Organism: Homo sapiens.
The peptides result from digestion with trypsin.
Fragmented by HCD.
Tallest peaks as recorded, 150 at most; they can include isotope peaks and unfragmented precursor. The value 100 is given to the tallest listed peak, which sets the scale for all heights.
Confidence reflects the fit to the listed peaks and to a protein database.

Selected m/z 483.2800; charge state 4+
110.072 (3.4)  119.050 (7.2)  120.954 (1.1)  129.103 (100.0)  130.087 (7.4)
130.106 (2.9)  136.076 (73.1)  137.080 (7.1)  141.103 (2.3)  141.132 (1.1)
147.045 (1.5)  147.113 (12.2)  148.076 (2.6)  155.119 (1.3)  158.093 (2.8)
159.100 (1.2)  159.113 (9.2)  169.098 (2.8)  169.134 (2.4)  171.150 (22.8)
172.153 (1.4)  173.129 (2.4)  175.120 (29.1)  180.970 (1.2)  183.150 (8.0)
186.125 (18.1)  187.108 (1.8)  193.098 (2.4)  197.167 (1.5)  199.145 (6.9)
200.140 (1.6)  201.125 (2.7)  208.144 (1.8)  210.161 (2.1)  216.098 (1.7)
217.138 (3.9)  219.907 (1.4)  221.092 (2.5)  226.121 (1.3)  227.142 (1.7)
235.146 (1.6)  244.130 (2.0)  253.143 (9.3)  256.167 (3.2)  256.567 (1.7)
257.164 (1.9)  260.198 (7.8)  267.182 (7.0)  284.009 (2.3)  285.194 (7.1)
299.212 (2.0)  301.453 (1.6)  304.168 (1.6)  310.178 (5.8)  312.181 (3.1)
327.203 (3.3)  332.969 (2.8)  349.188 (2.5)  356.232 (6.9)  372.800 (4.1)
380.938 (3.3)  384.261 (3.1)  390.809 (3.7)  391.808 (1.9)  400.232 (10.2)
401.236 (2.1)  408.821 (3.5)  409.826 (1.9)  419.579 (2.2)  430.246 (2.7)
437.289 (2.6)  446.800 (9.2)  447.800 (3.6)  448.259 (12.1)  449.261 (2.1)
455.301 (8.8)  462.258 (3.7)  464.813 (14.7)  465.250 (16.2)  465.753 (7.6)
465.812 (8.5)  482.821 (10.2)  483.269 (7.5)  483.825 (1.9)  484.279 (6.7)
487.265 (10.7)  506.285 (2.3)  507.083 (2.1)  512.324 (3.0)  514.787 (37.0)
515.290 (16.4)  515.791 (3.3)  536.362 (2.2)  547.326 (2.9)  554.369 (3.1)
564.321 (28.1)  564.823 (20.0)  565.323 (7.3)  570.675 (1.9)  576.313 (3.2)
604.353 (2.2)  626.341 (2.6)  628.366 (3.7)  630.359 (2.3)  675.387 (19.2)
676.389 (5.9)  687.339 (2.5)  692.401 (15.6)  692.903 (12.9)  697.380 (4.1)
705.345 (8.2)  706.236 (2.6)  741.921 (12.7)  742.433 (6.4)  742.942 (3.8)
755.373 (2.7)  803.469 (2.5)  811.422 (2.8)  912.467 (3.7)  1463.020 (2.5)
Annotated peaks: y1 +R at 175.12; y4 +PGA at 400.23; y5 +S at 487.27; y9 2+ at 465.25; y10 2+ +V at 514.79; y11 2+ +V at 564.32; y12 2+ +K at 628.37; y14 2+ +GA at 692.40; y15 2+ +V at 741.92; y17 3+ +KV at 570.68; b2 +YG at 221.09; b3 +K at 349.19; b4 +V at 448.26; b5 +V at 547.33; b6 +G at 604.35; b7 +A at 675.39; b8 +K at 803.47; y1-NH3 at 158.09; y6-NH3 at 626.34; y7-NH3 at 697.38; y8-NH3 at 811.42; y9-NH3 at 912.47; b4-H2O at 430.25; a2 at 193.10; int. VV-CO at 171.15; int. VT-CO at 173.13; int. GK at 186.13; int. VV at 199.15; int. AK at 200.14; int. VT at 201.13; int. TN at 216.10; int. PGA at 226.12; int. VVG at 256.17; int. GAK at 257.16; int. GKV at 285.19; int. VVGA at 327.20; int. VGAK at 356.23; int. GKVV at 384.26; imm(Y) at 136.08; imm(Y) isotope at 137.08; int. VV-CO isotope at 172.15; y4 isotope at 401.24; b4 isotope at 449.26; y9 2+ isotope at 465.75; y10 2+ isotope at 515.29; y10 2+ 2nd isotope at 515.79; y11 2+ isotope at 564.82; y11 2+ 2nd isotope at 565.32; b7 isotope at 676.39; y14 2+ isotope at 692.90
Best candidate: YGKVVGAKVVTNARSPGAR - 99%
Modified residues: none
Theoretical neutral mass: 1929.0908 Da
Intensity explained: 56%
Bond coverage: 12 of 18
Residues the ladder does not order: Y1-G2, T11-R14, P16-A18